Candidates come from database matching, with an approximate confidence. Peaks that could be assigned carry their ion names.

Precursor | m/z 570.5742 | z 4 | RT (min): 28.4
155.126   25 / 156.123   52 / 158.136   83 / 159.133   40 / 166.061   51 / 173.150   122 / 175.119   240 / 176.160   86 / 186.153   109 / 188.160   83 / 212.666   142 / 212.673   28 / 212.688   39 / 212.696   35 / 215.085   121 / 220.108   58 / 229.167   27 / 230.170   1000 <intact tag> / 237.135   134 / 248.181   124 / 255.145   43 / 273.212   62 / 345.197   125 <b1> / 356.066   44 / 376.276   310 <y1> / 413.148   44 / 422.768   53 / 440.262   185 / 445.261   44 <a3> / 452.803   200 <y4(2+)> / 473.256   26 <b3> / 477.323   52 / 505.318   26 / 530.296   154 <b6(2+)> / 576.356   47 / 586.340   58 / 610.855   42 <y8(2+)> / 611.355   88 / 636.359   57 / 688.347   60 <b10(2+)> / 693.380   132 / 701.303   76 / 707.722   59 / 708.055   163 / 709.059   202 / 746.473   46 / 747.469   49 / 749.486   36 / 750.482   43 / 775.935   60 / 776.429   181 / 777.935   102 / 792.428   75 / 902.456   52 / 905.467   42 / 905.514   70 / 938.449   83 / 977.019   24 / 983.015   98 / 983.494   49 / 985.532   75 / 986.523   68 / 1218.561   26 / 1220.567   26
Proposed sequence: [+229.1629]-DGANK[+229.1629]DGSGDGNK[+229.1629]K[+229.1629]
Estimated confidence: very likely, 90%
Molecular formula: C84[13C]16H167N23[15N]4O32
Calculated mass: 2278.2689 Da
Precursor mass error: -0.5 ppm
Explained intensity: 32%
Bonds covered: 5 of 13
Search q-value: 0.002
Species: Mus musculus

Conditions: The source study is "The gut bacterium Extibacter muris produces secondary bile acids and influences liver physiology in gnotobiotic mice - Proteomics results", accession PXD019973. In terms of species, the sample is from Mus musculus. Sample details: material: liver. Proteolysis: trypsin. The instrument in this experiment was Q Exactive HF.